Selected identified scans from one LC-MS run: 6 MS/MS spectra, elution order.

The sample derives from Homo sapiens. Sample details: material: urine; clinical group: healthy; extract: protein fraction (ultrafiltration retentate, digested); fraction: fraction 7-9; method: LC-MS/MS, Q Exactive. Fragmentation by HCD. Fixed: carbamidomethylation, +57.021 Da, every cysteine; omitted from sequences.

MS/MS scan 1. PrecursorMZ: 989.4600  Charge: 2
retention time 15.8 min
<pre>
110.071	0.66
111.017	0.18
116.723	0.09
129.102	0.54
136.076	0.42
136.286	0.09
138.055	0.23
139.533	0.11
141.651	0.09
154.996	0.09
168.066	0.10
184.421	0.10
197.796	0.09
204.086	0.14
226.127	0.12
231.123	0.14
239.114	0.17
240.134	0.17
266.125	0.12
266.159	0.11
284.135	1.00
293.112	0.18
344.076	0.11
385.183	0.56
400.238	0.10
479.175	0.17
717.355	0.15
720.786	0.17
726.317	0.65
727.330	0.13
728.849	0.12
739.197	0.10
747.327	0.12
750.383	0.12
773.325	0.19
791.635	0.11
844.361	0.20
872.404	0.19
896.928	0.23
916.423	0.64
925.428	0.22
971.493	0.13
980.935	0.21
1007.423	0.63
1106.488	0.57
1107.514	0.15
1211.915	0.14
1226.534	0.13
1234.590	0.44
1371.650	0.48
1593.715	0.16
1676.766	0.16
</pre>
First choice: ADYEKHKVYACEVTHQ
Chance of being right: 0.99
Matched intensity: 64%
Bonds covered: 10 of 15
Neutral mass: 1976.905 Da
Assigned peaks: 284.135 is y2; 385.183 is y3; 773.325 is y6; 844.361 is y7; 1007.423 is y8; 1106.488 is y9; 1234.590 is y10; 1371.650 is y11; 750.383 is y12++; 479.175 is b4; 971.493 is b8; 1593.715 is b13; 916.423 is b15++; 266.125 is y2-H2O; 726.317 is b6-H2O; 1676.766 is b14-H2O; 980.935 is parent-NH3++; 239.114 is int. TH; 266.159 is int. KH; 293.112 is int. YE; 110.071 is imm H; 136.076 is imm Y

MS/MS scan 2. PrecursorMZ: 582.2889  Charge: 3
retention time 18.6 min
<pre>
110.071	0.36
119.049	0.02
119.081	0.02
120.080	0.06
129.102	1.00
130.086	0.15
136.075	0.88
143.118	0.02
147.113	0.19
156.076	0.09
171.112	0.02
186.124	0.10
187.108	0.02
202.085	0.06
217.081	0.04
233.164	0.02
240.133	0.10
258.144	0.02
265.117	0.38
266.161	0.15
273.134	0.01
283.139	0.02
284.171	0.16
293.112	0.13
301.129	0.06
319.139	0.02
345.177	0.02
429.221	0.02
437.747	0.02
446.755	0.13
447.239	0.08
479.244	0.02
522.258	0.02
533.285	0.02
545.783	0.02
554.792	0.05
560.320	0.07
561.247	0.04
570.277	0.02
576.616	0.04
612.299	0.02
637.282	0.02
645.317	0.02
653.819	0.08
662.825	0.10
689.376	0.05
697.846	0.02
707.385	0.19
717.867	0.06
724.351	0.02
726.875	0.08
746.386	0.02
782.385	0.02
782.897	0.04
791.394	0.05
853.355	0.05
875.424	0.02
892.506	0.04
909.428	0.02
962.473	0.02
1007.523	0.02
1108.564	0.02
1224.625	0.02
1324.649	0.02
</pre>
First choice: YEKTDTDGKFLYHK
Chance of being right: 0.99
Matched intensity: 89%
Bonds covered: 12 of 13
Source protein: Protein AMBP (AMBP, P02760)
Neutral mass: 1743.845 Da
Assigned peaks: 147.113 is y1; 284.171 is y2; 447.239 is y3; 560.320 is y4; 707.385 is y5; 892.506 is y7; 446.755 is y7++; 1007.523 is y8; 1108.564 is y9; 554.792 is y9++; 612.299 is y10++; 1324.649 is y11; 662.825 is y11++; 726.875 is y12++; 791.394 is y13++; 293.112 is b2; 522.258 is b4; 637.282 is b5; 319.139 is b5++; 853.355 is b7; 129.102 is y1-H2O; 130.086 is y1-NH3; 266.161 is y2-H2O; 429.221 is y3-H2O; 545.783 is y9-H2O++; 653.819 is y11-H2O++; 717.867 is y12-H2O++; 782.385 is y13-H2O++; 265.117 is a2; 576.616 is parent-NH3+++; 186.124 is int. GK; 217.081 is int. TD; 240.133 is int. EK-H2O; 258.144 is int. EK; 273.134 is int. YH-CO; 301.129 is int. YH; 345.177 is int. KTD; 110.071 is imm H; 120.080 is imm F; 136.075 is imm Y

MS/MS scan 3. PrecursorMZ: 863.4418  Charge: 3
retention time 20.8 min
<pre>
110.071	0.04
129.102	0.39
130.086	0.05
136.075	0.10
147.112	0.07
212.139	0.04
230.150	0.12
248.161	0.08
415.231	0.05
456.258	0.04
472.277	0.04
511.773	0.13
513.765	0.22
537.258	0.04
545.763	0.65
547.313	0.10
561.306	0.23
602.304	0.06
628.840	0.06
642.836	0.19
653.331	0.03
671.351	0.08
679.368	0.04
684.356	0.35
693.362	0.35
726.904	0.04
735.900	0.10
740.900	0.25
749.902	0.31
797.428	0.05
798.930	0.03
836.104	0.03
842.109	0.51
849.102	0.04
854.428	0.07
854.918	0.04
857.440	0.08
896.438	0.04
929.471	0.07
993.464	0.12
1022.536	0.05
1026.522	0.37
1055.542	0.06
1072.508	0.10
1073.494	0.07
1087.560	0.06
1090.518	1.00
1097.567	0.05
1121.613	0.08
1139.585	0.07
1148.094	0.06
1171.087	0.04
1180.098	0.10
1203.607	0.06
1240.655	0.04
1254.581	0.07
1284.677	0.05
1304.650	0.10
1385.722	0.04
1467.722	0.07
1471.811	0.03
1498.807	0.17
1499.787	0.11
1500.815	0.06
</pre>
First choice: TKGQPREPQVYTLPPSREEM(ox)TK
Chance of being right: 0.99
Matched intensity: 86%
Bonds covered: 12 of 21
Neutral mass: 2587.304 Da
Assigned peaks: 147.112 is y1; 248.161 is y2; 993.464 is y8; 1090.518 is y9; 545.763 is y9++; 1203.607 is y10; 602.304 is y10++; 1304.650 is y11; 1467.722 is y12; 896.438 is y15++; 1087.560 is y18++; 1180.098 is y20++; 230.150 is b2; 415.231 is b4; 797.428 is b7; 1022.536 is b9; 511.773 is b9++; 1121.613 is b10; 561.306 is b10++; 1284.677 is b11; 642.836 is b11++; 1385.722 is b12; 693.362 is b12++; 1498.807 is b13; 749.902 is b13++; 1097.567 is b19++; 1171.087 is b20++; 129.102 is y1-H2O; 130.086 is y1-NH3; 929.471 is y8-CH4SO; 1026.522 is y9-CH4SO; 1072.508 is y9-H2O; 1073.494 is y9-NH3; 513.765 is y9-CH4SO++; 537.258 is y9-NH3++; 1240.655 is y11-CH4SO; 1148.094 is y20-CH4SO++; 212.139 is b2-H2O; 684.356 is b12-H2O++; 740.900 is b13-H2O++; 842.109 is parent-CH4SO+++; 857.440 is parent-H2O+++; 136.075 is imm Y

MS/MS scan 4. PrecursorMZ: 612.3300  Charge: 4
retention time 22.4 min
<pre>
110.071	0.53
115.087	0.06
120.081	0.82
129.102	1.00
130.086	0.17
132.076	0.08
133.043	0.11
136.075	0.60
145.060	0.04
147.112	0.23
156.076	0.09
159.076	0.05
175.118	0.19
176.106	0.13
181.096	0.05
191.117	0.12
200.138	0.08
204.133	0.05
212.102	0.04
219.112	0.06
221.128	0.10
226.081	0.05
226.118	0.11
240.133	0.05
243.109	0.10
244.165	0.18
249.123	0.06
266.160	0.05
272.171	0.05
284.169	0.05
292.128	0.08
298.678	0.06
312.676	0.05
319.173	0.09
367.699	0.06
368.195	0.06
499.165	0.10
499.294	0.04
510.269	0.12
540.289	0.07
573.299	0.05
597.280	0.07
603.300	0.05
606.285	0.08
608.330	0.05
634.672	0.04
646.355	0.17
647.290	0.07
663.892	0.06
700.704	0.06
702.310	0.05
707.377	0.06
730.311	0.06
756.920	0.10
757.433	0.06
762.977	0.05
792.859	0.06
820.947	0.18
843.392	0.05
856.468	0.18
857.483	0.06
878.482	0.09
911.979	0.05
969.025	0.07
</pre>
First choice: FAKYPQAGAGEKPREQVLETVK
Chance of being right: 0.90
Matched intensity: 52%
Bonds covered: 8 of 21
Source protein: Glutamyl aminopeptidase (ENPEP, Q07075)
Neutral mass: 2445.291 Da
Assigned peaks: 147.112 is y1; 663.892 is y11++; 756.920 is y13++; 820.947 is y15++; 856.468 is y16++; 969.025 is y18++; 646.355 is y18+++; 219.112 is b2; 510.269 is b4; 368.195 is b6++; 700.704 is b19+++; 129.102 is y1-H2O; 130.086 is y1-NH3; 911.979 is y17-NH3++; 191.117 is a2; 120.081 is imm F; 136.075 is imm Y

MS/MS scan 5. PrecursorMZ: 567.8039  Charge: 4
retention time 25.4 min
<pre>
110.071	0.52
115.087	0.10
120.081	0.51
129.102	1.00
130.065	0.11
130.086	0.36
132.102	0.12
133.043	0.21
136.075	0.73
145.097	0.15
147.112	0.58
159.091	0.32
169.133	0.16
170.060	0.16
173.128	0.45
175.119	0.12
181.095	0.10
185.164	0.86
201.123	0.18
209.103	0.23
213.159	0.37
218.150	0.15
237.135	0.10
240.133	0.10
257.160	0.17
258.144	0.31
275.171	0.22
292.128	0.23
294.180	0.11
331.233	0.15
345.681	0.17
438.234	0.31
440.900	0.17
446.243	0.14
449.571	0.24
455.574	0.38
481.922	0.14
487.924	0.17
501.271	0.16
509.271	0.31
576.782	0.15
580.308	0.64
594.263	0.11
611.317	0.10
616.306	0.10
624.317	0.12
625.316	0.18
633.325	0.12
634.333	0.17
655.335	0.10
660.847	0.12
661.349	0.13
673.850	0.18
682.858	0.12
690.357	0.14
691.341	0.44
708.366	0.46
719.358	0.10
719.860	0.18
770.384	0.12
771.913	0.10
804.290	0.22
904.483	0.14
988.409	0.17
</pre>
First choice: VLAHHFGKEFTPPVQAAYQK
Chance of being right: 0.99
Matched intensity: 63%
Bonds covered: 10 of 19
Source protein: Hemoglobin subunit beta (HBB, P68871)
Neutral mass: 2267.186 Da
Assigned peaks: 147.112 is y1; 275.171 is y2; 438.234 is y3; 509.271 is y4; 580.308 is y5; 708.366 is y6; 904.483 is y8; 501.271 is y9++; 213.159 is b2; 634.333 is b11++; 682.858 is b12++; 455.574 is b12+++; 487.924 is b13+++; 129.102 is y1-H2O; 130.086 is y1-NH3; 257.160 is y2-H2O; 258.144 is y2-NH3; 691.341 is y6-NH3; 673.850 is b12-H2O++; 771.913 is b14-H2O++; 185.164 is a2; 209.103 is int. AH; 292.128 is int. YQ; 294.180 is int. PPV; 110.071 is imm H; 120.081 is imm F; 136.075 is imm Y

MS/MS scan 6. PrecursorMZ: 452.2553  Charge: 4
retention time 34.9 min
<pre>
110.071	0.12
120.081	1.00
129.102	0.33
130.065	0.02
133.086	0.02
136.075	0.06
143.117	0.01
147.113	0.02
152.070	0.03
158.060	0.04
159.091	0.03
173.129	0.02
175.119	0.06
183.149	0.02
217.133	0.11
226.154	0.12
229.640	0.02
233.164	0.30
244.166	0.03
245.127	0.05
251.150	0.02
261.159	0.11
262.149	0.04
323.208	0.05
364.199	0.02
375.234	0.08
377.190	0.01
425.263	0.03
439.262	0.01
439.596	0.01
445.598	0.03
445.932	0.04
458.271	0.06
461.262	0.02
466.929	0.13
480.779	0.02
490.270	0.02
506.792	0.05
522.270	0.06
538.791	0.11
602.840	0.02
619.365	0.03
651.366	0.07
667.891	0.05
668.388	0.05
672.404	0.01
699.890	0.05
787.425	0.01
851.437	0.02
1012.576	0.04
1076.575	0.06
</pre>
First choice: FLFPPKPKDTLM(ox)ISR
Chance of being right: 0.99
Matched intensity: 71%
Bonds covered: 11 of 14
Neutral mass: 1804.992 Da
Assigned peaks: 175.119 is y1; 262.149 is y2; 375.234 is y3; 522.270 is y4; 851.437 is y7; 490.270 is y8++; 1076.575 is y9; 538.791 is y9++; 602.840 is y10++; 651.366 is y11++; 699.890 is y12++; 466.929 is y12+++; 261.159 is b2; 245.127 is y2-NH3; 458.271 is y4-CH4SO; 672.404 is y6-CH4SO; 787.425 is y7-CH4SO; 1012.576 is y9-CH4SO; 506.792 is y9-CH4SO++; 619.365 is y11-CH4SO++; 667.891 is y12-CH4SO++; 233.164 is a2; 226.154 is int. PK; 323.208 is int. PPK; 120.081 is imm F; 668.388 is y12-CH4SO++ isotope